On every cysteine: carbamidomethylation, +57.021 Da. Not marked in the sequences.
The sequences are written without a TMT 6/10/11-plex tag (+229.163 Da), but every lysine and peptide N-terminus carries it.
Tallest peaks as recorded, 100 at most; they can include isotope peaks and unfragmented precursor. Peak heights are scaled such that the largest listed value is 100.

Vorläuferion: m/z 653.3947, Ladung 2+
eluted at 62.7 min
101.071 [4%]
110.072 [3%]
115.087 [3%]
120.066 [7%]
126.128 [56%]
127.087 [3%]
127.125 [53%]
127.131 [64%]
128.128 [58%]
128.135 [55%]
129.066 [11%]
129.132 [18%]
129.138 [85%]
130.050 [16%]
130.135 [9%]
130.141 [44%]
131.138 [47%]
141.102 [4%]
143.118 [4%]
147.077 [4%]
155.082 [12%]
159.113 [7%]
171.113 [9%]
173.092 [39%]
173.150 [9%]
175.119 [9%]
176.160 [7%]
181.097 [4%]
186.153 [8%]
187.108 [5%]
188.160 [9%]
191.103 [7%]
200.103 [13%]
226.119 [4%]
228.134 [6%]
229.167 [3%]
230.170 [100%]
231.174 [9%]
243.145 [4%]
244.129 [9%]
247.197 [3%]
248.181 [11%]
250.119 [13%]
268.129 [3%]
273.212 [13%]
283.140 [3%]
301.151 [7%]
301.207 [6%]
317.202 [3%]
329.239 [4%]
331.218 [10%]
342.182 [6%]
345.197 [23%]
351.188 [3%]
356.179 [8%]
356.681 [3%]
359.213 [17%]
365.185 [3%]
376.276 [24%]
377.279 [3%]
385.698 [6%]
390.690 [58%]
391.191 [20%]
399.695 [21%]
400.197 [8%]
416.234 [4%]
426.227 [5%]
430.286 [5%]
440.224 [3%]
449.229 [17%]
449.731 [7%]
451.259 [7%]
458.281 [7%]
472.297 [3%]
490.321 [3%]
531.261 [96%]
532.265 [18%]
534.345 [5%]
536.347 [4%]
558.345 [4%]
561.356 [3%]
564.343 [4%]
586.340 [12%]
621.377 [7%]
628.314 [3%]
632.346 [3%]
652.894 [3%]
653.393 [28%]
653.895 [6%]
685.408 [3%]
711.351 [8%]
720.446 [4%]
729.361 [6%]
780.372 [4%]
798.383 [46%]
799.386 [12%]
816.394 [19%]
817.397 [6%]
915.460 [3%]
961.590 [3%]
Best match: DTSVIANK
How sure: good, 90%
PTMs: only the fixed ones; Calculated mass: 1304.7706 Da; Measured neutral mass: 1304.775 Da
Fragment assignments: y(1) (376.276); y(2) (490.321); y(3) (561.356); y(7) (961.590); b(1) (345.197); b(4) (632.346); y(7)-H2O 2+ (472.297); a(1) (317.202); p 2+ (653.393); cleaved tag (230.170); tag reporter (126.128); tag reporter (127.125); tag reporter (127.131); tag reporter (128.128); tag reporter (128.135); tag reporter (129.132); tag reporter (129.138); tag reporter (130.135); tag reporter (130.141); tag reporter (131.138); cleaved tag isotope (231.174); y(1) isotope (377.279); p 2+ isotope (653.895)

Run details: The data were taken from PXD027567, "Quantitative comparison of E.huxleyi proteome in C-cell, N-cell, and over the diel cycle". Taxon: Emiliania huxleyi. Proteolysis: trypsin. The peptide ions were fragmented by HCD; the mass spectrometer was Q Exactive HF.